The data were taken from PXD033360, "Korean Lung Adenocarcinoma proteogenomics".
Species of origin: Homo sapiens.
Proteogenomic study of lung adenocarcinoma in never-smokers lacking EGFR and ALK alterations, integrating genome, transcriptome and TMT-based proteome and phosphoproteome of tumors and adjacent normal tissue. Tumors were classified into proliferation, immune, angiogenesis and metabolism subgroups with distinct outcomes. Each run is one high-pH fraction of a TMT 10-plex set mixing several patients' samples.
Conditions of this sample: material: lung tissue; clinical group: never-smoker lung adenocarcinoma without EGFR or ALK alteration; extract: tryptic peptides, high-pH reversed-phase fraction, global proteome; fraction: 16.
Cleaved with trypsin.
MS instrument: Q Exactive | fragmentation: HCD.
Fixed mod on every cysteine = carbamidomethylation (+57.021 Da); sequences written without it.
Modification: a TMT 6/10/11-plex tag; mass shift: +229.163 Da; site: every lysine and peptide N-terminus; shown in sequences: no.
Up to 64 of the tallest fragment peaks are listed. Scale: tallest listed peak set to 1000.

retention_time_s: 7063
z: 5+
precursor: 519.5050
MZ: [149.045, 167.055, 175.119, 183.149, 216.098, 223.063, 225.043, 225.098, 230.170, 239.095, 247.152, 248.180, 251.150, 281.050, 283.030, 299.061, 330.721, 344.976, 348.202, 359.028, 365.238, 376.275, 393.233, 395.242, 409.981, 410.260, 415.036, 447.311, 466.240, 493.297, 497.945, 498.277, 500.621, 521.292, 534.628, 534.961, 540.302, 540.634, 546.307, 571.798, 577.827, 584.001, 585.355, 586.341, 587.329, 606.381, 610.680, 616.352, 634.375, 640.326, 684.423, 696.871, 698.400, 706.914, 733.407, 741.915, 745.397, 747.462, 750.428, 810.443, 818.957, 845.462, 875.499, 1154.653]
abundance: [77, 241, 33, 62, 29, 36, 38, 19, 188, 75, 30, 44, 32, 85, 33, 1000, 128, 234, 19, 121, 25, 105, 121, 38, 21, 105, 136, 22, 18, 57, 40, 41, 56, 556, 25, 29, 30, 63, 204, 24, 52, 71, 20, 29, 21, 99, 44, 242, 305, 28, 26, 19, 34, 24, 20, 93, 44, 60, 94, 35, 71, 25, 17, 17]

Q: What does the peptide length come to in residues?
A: Peptide length = 17 residues.

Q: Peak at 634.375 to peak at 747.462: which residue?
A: The observed gap, 113.087, agrees with the residue mass of leucine or isoleucine (L/I), 113.084.

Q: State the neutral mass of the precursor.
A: 2592.489 Da = 5 × (m/z − 1.00728).

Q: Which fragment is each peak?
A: {"376.275": "y1 +K", "330.721": "y3^2 +QR", "395.242": "y4^2 +E", "586.341": "y7^2 +PRE", "706.914": "y9^2 +QI", "750.428": "y10^2 +S", "500.621": "y10^3", "818.957": "y11^2 +H", "546.307": "y11^3", "875.499": "y12^2 +L", "584.001": "y12^3", "616.352": "y13^3 +P", "393.233": "b1 +Y", "521.292": "b2 +Q", "634.375": "b3 +I", "747.462": "b4 +L", "1154.653": "y7-NH3", "577.827": "y7-NH3^2", "698.400": "y9-NH3^2", "741.915": "y10-NH3^2", "810.443": "y11-NH3^2", "365.238": "a1", "493.297": "a2", "606.381": "a3", "216.098": "internal-SQ", "225.098": "internal-HS", "251.150": "internal-LH", "348.202": "internal-PLH", "466.240": "internal-LHSQ", "230.170": "intact tag"}

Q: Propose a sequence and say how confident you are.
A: YQILPLHSQIPREEQRK (99%)

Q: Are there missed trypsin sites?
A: Count: 2. Location: after R12 and R16.